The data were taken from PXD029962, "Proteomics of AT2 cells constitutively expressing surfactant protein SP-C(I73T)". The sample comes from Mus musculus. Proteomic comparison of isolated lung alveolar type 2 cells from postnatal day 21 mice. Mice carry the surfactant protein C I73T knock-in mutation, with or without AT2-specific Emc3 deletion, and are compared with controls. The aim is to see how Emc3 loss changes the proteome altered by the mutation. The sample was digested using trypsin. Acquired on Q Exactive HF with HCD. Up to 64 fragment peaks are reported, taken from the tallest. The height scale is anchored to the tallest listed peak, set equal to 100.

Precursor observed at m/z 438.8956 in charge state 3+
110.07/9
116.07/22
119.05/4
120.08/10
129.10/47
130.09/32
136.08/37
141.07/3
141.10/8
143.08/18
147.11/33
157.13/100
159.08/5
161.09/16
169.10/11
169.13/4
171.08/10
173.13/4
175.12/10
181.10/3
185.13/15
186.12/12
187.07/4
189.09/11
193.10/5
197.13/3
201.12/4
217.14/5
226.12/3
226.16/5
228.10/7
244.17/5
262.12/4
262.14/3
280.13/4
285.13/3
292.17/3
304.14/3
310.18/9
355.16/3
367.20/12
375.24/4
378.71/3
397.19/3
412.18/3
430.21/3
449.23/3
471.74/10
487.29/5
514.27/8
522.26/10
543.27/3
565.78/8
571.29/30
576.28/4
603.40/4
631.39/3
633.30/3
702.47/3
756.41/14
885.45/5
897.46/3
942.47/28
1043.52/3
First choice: ALSTGEK(+57.02)GFGYK
Estimated confidence: 90%
Modifications: carbamidomethylation on K7 | Share of listed intensity explained: 73% | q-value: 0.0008 | Species: Mus musculus | Measured neutral mass: 1313.665 Da | Order taken from the database: A1-L2
Annotated peaks: 147.11 [y1], 310.18 [y2], 367.20 [y3], 514.27 [y4], 571.29 [y5], 756.41 [y6], 378.71 [y6^2], 885.45 [y7], 942.47 [y8], 471.74 [y8^2], 1043.52 [y9], 522.26 [y9^2], 565.78 [y10^2], 185.13 [b2], 129.10 [y1-H2O], 130.09 [y1-NH3], 292.17 [y2-H2O], 576.28 [b11-NH3^2], 157.13 [a2], 244.17 [a3], 141.07 [internal-TG-H2O], 159.08 [internal-TG], 161.09 [internal-ST-CO], 171.08 [internal-ST-H2O], 173.13 [internal-LS-CO], 187.07 [internal-GE], 189.09 [internal-ST], 201.12 [internal-LS], 262.12 [internal-GFG], 120.08 [F immonium], 136.08 [Y immonium]